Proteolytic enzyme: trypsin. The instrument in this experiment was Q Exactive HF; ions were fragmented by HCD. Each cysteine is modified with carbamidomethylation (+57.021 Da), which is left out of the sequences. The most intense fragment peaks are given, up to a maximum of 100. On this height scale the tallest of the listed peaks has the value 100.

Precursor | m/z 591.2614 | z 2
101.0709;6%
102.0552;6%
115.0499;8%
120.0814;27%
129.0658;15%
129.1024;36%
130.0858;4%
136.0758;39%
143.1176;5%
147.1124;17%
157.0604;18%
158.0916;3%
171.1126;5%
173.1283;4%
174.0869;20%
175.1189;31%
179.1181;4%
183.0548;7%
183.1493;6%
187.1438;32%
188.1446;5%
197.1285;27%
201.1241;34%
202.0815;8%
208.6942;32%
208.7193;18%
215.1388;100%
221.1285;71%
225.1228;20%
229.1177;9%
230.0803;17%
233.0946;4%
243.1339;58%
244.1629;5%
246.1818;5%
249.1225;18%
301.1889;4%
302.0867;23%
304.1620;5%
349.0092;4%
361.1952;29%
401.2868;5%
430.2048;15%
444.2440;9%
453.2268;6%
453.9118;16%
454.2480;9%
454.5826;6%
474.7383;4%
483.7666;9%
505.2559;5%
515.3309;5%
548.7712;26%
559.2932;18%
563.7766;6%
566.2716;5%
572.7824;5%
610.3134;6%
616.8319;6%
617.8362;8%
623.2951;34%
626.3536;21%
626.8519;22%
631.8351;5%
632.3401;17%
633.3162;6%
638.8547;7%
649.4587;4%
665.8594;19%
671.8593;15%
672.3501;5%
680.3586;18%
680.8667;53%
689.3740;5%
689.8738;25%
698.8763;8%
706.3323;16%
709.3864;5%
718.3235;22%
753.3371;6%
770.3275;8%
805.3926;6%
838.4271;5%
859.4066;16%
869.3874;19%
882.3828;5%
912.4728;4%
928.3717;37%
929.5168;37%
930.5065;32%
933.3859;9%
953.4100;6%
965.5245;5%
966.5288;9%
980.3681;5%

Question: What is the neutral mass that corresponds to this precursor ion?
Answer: 1180.508 Da [(m/z − 1.00728) × 2].

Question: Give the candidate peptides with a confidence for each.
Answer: TFYM(ox)GPM(ox)FR (high, 98%)

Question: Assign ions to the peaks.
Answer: 175.1189 is y1+, 566.2716 is y4+, 623.2951 is y5+, 770.3275 is y6+, 933.3859 is y7+, 249.1225 is b2+, 158.0916 is y1-NH3+, 559.2932 is y5-CH4SO+, 706.3323 is y6-CH4SO+, 869.3874 is y7-CH4SO+, 221.1285 is a2+, 120.0814 is imm F, 136.0758 is imm Y